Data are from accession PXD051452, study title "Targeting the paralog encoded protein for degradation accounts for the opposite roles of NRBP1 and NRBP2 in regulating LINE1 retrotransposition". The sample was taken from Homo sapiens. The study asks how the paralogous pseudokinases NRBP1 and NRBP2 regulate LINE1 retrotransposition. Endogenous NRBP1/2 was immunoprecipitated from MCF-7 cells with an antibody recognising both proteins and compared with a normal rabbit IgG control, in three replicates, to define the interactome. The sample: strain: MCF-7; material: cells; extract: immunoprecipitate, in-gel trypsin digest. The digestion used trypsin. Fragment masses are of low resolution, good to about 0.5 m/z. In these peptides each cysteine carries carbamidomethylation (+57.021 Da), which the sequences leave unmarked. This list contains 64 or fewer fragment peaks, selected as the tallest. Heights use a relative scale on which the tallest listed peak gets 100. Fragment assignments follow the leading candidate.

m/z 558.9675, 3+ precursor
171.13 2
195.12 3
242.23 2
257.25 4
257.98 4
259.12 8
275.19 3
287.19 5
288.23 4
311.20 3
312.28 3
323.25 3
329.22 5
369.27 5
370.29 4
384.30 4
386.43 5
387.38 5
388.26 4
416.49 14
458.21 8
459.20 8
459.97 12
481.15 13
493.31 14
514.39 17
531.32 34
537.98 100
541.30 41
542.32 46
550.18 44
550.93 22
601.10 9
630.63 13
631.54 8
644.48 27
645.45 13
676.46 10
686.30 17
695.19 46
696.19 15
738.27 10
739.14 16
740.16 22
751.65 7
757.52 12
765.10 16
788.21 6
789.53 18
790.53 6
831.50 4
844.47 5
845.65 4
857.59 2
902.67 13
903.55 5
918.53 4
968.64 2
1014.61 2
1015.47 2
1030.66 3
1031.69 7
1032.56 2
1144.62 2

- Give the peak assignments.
  275.19 y2 +QK; 531.32 y4 +QQ; 644.48 y5 +L; 757.52 y6 +L; 844.47 y7 +S; 1030.66 y8 +W; 630.63 y10²⁺ +TK; 695.19 y11²⁺ +E; 751.65 y12²⁺ +L; 287.19 b2 +[Delta:H(2)C(2)]-M[Oxidation]L; 831.50 b6; 416.49 b6²⁺; 918.53 b7 +S; 459.97 b7²⁺; 1031.69 b8 +L; 1144.62 b9 +L; 765.10 b12²⁺ +QQQ; 257.25 y2-H2O; 514.39 y4-NH3; 1014.61 b8-NH3; 1032.56 b8 iso1

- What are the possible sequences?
  [Delta:H(2)C(2)]-M[Oxidation]LETKWSLLQQQK
P(correct): 90%

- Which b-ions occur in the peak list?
  b2, b6, b7, b8, b9 and b12.

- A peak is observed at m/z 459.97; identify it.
  At m/z 459.97 the ion is b7²⁺, which denotes the first 7 residues (MLETKWS), charge 2+.

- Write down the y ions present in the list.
  y2, y4, y5, y6, y7, y8, y10, y11 and y12.

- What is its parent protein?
  Keratin, type II cytoskeletal 8 (KRT8, P05787), residues 118 to 130.